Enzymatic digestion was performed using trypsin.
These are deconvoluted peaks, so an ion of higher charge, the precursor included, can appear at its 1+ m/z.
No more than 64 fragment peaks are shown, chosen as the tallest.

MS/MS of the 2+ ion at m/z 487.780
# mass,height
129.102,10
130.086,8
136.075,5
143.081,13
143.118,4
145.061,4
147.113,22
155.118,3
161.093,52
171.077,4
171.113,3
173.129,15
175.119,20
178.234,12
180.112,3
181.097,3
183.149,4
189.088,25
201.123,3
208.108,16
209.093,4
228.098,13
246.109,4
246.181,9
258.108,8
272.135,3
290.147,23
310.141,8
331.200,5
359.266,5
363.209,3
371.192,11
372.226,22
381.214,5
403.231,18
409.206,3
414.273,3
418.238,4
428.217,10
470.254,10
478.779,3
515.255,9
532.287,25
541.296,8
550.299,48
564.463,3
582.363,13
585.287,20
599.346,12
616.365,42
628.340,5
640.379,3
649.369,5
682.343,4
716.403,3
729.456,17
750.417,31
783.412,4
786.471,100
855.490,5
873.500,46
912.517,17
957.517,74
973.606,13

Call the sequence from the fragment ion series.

Precursor at m/z 487.780 and 2+, hence neutral mass 973.545 Da.

y series, read from the C-terminus, starting from water plus a proton (19.018):
y1 147.113: +128.095 = K
y2 246.181: +99.068 = V
y3 359.266: +113.085 = L/I
y5 616.365: +257.099 = a gap that may be A + W, or C(+57.02) + P, or E + Q (this step gives no order)
y6 729.456: +113.091 = L/I
y7 786.471: +57.015 = G
y8 873.500: +87.029 = S
What remains between the final y ion and the whole peptide (MH+)? 101.05 = T

From the N-terminus, the b series, with one proton (1.007) as its origin:
b2 189.088: +188.081 = a gap that may be G + M, or S + T (this step gives no order)
b3 246.109: +57.021 = G

So far the sequence reads TSGL<257.099>LVK, with masses in place of the unread parts. L = Leu or Ile.

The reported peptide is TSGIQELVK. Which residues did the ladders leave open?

257.099 Da is QE, whose residues add up to 257.101.
The whole peptide comes to 973.544 Da, against 973.545 measured.

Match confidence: very strong, 99%
Assigned peaks: y1 at 147.113; y2 at 246.181; y3 at 359.266; y5 at 616.365; y6 at 729.456; y7 at 786.471; y8 at 873.500; b2 at 189.088; b3 at 246.109; y1-H2O at 129.102; y1-NH3 at 130.086; y5-NH3 at 599.346; y8-H2O at 855.490; b2-H2O at 171.077; b3-H2O at 228.098; a2 at 161.093; prec-H2O++ at 478.779; internal-GI-CO at 143.118; internal-SG at 145.061; internal-GI at 171.113; internal-QE at 258.108; internal-IQE at 371.192; internal-GIQE at 428.217